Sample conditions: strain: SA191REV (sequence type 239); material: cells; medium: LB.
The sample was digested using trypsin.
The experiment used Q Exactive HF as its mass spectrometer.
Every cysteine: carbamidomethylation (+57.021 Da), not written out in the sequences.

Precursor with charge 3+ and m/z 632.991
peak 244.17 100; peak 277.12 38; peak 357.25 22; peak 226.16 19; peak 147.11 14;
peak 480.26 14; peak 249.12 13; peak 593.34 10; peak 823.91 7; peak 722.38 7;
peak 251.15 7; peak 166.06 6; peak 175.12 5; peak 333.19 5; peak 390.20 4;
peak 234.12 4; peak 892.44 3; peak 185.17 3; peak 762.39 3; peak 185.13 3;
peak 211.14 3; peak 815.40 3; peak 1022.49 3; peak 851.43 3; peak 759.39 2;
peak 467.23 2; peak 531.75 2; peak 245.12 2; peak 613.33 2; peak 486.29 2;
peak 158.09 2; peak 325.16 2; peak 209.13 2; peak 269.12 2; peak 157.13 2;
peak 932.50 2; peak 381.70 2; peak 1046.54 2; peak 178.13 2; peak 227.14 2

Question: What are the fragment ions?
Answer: y1 +R = 175.12, y3 +AS = 333.19, y4 +F = 480.26, y5 +I = 593.34, y6 +E = 722.38, y7 +E = 851.43, y9 +GN = 1022.49, y13 2+ = 759.39, y14 2+ +E = 823.91, y15 2+ +H = 892.44, b2 +IH = 251.15, b6 = 762.39, b6 2+ = 381.70, b8 +LG = 932.50, b9 +N = 1046.54, y1-NH3 = 158.09, y2-NH3 = 245.12, y14-NH3 2+ = 815.40, int. EIF = 390.20

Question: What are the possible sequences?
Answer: IHERPELGNEEIFASR, 0.99

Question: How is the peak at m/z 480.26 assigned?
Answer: The peak at m/z 480.26 is the ion y4, which here means the last 4 residues (FASR), charge 1+.

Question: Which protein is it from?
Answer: Peptidase M20 domain-containing protein 2 (QU38_06195, A0AA40JP50), residues 25 to 40; it is shared, with other genes numbering 8.

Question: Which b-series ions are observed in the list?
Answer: b2, b6, b8 and b9.